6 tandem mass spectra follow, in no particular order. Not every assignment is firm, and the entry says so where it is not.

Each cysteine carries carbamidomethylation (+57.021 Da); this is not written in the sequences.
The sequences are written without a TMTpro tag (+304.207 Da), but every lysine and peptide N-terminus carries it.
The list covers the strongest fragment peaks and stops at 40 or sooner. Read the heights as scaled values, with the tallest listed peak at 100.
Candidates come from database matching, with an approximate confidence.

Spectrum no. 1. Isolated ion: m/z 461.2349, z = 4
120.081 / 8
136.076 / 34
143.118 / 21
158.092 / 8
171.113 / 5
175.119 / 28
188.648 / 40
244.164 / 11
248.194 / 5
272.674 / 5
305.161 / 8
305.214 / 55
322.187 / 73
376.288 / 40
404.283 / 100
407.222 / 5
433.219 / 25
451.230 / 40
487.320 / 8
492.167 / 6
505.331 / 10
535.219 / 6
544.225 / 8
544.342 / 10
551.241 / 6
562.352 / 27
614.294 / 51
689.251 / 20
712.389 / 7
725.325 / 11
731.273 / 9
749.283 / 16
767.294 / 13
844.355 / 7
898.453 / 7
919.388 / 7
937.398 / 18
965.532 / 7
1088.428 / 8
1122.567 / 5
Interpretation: VTGLTEGLEYEFR with an aluminium ion in place of three protons (+23.958 Da) (unlocalised) 90%
Matched peaks:
120.081: F immonium
136.076: Y immonium
143.118: internal GL-CO
158.092: y1-NH3
171.113: internal GL
175.119: y1
305.161: y2-NH3
305.214: whole tag
322.187: y2
376.288: a1
404.283: b1
433.219: y3-H2O
451.230: y3
487.320: b2-H2O
505.331: b2
544.342: b3-H2O
562.352: b3
614.294: y4
749.283: y5-H2O
767.294: y5
919.388: y7-H2O
937.398: y7

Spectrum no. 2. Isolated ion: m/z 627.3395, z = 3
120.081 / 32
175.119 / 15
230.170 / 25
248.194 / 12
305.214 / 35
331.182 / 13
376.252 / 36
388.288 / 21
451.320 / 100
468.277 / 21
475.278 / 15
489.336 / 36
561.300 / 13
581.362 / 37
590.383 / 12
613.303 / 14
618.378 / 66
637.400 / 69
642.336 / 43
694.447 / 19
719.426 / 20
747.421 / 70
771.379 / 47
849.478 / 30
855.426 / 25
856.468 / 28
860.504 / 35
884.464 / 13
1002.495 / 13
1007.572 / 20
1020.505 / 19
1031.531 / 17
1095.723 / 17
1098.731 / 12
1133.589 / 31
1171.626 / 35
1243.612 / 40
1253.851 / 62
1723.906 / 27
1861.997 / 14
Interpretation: ALEELFPDWK with an aluminium ion in place of three protons (+23.958 Da); the site is not settled 90%
Matched peaks:
120.081: F immonium
305.214: whole tag
376.252: b1
451.320: y1
489.336: b2
590.383: a3
618.378: b3
637.400: y2
719.426: a4
747.421: b4
855.426: y4-H2O
860.504: b5
1002.495: y5-H2O
1007.572: b6
1020.505: y5
1133.589: y6
1243.612: b8

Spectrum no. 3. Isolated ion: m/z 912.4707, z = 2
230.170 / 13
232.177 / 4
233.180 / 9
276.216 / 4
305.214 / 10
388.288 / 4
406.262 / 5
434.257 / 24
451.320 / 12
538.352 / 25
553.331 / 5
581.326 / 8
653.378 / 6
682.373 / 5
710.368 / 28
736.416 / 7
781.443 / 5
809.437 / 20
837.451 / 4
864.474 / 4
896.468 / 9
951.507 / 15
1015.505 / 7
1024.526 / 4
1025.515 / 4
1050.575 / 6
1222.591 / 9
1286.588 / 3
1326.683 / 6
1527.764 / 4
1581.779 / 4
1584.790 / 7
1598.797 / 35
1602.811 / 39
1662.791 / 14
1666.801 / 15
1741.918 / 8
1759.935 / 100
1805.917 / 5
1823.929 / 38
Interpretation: EFEVSQM[+15.9949]N[+0.9840]SK 99%
Matched peaks:
305.214: whole tag
406.262: a1
434.257: b1
451.320: y1
538.352: y2
553.331: a2
581.326: b2
653.378: y3
682.373: a3
710.368: b3
736.416: y4-CH4SO
781.443: a4
809.437: b4
864.474: y5-CH4SO
896.468: b5
951.507: y6-CH4SO
1015.505: y6
1024.526: b6
1050.575: y7-CH4SO
1222.591: b8-CH4SO
1286.588: b8
1326.683: y9-CH4SO
1823.929: precursor

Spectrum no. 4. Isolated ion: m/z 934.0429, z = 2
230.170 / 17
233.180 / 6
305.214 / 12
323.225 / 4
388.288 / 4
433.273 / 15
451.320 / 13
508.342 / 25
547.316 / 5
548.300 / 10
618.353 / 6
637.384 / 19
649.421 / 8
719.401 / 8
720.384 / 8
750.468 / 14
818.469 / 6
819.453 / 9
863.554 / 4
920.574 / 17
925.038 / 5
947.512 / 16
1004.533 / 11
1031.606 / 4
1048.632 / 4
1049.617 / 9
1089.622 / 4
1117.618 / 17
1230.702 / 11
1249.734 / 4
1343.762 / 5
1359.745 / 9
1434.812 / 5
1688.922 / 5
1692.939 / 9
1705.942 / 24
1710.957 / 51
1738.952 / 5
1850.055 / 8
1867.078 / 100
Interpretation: QNATVQ[+0.9840]GLIEGK 95%
Matched peaks:
305.214: whole tag
433.273: b1
451.320: y1
508.342: y2
547.316: b2
618.353: b3
637.384: y3
719.401: b4
750.468: y4
818.469: b5
863.554: y5
920.574: y6
925.038: precursor-H2O²⁺
947.512: b6
1004.533: b7
1031.606: y7-H2O
1049.617: y7
1089.622: a8
1117.618: b8
1230.702: b9
1249.734: y9
1359.745: b10
1434.812: y11
1867.078: precursor

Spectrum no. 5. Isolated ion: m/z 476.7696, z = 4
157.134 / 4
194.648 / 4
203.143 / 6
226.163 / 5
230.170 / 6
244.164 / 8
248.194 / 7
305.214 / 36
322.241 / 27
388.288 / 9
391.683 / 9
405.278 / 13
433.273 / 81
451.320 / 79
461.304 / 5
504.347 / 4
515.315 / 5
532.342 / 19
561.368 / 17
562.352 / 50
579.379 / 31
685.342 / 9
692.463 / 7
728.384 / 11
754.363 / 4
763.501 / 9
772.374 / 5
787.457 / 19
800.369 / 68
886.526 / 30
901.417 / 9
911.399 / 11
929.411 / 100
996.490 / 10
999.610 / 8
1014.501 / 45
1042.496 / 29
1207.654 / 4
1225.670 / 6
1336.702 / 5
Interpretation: unidentified

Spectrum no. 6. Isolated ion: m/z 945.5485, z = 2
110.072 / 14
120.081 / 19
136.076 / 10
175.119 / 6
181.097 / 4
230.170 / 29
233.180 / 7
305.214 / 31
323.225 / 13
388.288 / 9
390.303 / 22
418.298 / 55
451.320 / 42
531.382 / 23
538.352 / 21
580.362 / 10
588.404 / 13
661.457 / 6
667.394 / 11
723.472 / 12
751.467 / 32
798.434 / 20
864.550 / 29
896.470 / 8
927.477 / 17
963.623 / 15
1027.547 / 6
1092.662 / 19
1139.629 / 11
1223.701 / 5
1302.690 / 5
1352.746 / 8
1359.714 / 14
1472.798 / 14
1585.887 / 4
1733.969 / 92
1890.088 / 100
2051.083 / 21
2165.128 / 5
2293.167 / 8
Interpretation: ILGYIVEMQ[+0.9840]SK 99%
Matched peaks:
136.076: Y immonium
305.214: whole tag
390.303: a1
418.298: b1
451.320: y1
531.382: b2
538.352: y2
588.404: b3
667.394: y3
723.472: a4
751.467: b4
798.434: y4
864.550: b5
927.477: y5
963.623: b6
1092.662: b7
1139.629: y7
1223.701: b8
1302.690: y8
1352.746: b9
1359.714: y9
1472.798: y10
1890.088: precursor

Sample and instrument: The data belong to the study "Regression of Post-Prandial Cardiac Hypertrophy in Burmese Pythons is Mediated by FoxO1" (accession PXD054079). This one is from Python bivittatus. Proteins were digested with trypsin. The mass spectrometer used for acquisition was Q Exactive HF-X. Fragment m/z values are singly charged equivalents where a charge could be assigned, and as recorded otherwise.